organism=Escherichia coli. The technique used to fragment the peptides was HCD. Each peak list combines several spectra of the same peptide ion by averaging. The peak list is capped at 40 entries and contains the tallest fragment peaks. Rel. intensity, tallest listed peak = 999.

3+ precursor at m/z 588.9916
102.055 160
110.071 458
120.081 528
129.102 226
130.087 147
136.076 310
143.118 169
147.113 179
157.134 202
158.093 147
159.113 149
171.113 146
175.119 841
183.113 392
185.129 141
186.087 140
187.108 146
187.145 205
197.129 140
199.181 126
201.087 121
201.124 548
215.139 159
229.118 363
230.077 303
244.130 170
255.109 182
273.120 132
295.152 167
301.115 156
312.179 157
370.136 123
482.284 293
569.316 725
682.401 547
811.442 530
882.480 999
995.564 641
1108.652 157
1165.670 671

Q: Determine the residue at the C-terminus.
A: Arginine, R.

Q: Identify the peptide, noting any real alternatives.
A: LDGGASVGLLAELSGLHR [very strong, 99%]

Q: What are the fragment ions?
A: 175.12 (y1), 312.18 (y2), 482.28 (y4), 569.32 (y5), 682.40 (y6), 811.44 (y7), 882.48 (y8), 995.56 (y9), 1108.65 (y10), 1165.67 (y11), 229.12 (b2), 158.09 (y1-17), 295.15 (y2-17), 201.12 (a2), 143.12 (internal-GL-28), 157.13 (internal-LA-28), 159.11 (internal-SV-28), 171.11 (internal-GL), 185.13 (internal-LA), 186.09 (internal-GGA), 187.11 (internal-SV), 201.09 (internal-AE), 230.08 (internal-DGG), 244.13 (internal-SVG), 273.12 (internal-GGAS), 301.12 (internal-DGGA), 102.06 (immonium E), 110.07 (immonium H)

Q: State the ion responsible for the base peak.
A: You are looking at y8 at m/z 882.480, which corresponds to the last 8 residues (AELSGLHR), charge 1+.

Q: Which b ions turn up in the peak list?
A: b2.